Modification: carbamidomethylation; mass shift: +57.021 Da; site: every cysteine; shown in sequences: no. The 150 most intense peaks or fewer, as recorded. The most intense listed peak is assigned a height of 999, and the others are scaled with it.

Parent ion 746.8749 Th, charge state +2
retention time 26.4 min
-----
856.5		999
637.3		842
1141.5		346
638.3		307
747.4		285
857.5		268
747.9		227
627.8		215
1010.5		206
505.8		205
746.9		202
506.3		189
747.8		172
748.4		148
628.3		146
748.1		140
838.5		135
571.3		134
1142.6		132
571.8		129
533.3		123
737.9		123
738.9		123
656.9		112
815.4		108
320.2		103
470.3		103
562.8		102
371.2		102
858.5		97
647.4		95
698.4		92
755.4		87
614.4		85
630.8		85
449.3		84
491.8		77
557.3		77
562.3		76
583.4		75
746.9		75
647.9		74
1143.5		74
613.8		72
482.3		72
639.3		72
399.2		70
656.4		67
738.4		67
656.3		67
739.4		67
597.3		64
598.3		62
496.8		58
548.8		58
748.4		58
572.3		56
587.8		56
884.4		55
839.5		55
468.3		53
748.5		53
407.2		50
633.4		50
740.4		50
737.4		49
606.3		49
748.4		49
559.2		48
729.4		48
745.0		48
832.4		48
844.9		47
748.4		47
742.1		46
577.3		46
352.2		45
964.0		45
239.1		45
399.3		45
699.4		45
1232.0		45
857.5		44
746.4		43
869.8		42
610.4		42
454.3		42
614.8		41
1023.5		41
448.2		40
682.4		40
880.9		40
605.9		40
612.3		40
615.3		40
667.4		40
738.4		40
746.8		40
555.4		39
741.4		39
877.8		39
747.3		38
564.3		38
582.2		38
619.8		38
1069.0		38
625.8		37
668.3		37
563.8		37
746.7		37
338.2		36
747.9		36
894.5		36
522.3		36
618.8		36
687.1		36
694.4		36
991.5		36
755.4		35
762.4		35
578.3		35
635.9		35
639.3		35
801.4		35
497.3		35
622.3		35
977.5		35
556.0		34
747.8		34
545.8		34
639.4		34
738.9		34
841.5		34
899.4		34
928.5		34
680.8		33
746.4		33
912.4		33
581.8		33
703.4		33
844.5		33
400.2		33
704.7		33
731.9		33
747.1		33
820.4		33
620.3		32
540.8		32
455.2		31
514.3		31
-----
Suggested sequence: AGAKAALDGTPGMIGY 0.99
Mods: none
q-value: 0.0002
Species: Homo sapiens
Precursor neutral mass: 1491.735 Da
Order not fixed by the main ion series: A1-A5, P11-G12, G15-Y16
Identified fragments: 856.5 -> b10; 637.3 -> y6; 1141.5 -> b13; 638.3 -> y6 13C; 857.5 -> b10 13C; 627.8 -> b14^2+; 1010.5 -> b12; 505.8 -> b12^2+; 838.5 -> b10-H2O; 571.3 -> b13^2+; 1142.6 -> b13 13C; 737.9 -> p-H2O^2+; 470.3 -> b6; 371.2 -> a5; 647.4 -> y13^2+ or b15-H2O^2+; 698.4 -> b8; 755.4 -> b9; 583.4 -> b7; 399.2 -> b5; 737.4 -> b9-H2O; 352.2 -> y3; 239.1 -> y2; 699.4 -> b8 13C; 1023.5 -> y10; 555.4 -> a7; 522.3 -> y5-H2O

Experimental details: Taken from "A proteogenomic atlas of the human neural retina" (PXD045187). Sampled organism(s): Homo sapiens. Sample conditions: material: neural retina; clinical group: healthy (no visual impairment). The protease used was chymotrypsin. Analysis was carried out on timsTOF Pro 2. Fragment masses are of low resolution, good to about 0.5 m/z.